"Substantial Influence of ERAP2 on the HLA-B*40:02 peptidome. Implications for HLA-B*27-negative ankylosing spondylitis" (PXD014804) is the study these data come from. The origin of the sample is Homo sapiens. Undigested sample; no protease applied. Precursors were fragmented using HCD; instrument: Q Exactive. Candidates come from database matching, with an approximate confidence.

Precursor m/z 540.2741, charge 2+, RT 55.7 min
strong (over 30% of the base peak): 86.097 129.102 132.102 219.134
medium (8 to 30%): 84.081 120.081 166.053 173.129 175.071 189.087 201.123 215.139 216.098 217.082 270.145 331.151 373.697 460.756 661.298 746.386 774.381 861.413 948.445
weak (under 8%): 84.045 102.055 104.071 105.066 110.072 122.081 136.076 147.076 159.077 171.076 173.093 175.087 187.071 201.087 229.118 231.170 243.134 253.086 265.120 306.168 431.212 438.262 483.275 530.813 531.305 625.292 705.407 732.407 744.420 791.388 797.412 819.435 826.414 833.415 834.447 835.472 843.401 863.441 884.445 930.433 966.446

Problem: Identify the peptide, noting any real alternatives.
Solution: IDREM(ox)ISSL
Conf.: firm, 99%

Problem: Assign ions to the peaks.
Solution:
m/z 84.05: Imm-E-18
m/z 86.10: Imm-L/I
m/z 102.06: Imm-E
m/z 132.10: y1
m/z 147.08: int SS-28
m/z 175.07: int SS
m/z 201.12: a2
m/z 219.13: y2
m/z 229.12: b2
m/z 306.17: y3
m/z 331.15: b5^2
m/z 431.21: b7^2
m/z 661.30: b5
m/z 746.39: a6
m/z 774.38: b6
m/z 797.41: b7-64
m/z 833.42: y7-18
m/z 843.40: b7-18
m/z 861.41: b7
m/z 884.45: b8-64
m/z 930.43: b8-18
m/z 948.45: b8

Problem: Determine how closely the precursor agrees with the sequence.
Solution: Theoretical m/z = 540.2737, thus error = +0.7 ppm.